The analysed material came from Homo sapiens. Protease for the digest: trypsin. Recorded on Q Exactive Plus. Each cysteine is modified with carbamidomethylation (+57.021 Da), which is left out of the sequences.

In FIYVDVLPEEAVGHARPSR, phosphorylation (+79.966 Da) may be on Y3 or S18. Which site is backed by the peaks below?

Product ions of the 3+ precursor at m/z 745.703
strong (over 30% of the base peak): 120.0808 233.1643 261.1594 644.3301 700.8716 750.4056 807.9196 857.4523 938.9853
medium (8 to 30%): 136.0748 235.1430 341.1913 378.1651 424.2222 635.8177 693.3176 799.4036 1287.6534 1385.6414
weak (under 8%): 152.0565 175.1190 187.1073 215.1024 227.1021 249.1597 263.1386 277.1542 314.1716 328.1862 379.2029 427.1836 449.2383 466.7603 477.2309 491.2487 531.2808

The site turns out to be S18: FIYVDVLPEEAVGHARPS(ph)R. ion(s): b3 at 424.2222, y12^2+ at 693.3176 and y12 at 1385.6414 | fits: S18 | does not fit: Y3.

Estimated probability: 99%
Peaks accounted for: 120.0808 [imm. F], 136.0748 [imm. Y], 175.1190 [y1], 187.1073 [internal-VD-28], 215.1024 [internal-VD], 227.1021 [internal-PE], 233.1643 [a2], 235.1430 [internal-YV-28], 249.1597 [internal-IY-28], 261.1594 [b2], 263.1386 [internal-YV], 277.1542 [internal-IY], 314.1716 [internal-VDV], 328.1862 [internal-DVL], 341.1913 [y3-98], 378.1651 [internal-YVD], 424.2222 [b3], 427.1836 [internal-PEEA], 466.7603 [y9-98^2+], 477.2309 [internal-YVDV], 491.2487 [internal-IYVD], 531.2808 [y10-98^2+], 644.3301 [y12-98^2+], 693.3176 [y12^2+], 700.8716 [y13-98^2+], 750.4056 [y14-98^2+], 799.4036 [y14^2+], 807.9196 [y15-98^2+], 857.4523 [y16-98^2+], 938.9853 [b17-17^2+], 1287.6534 [y12-98], 1385.6414 [y12]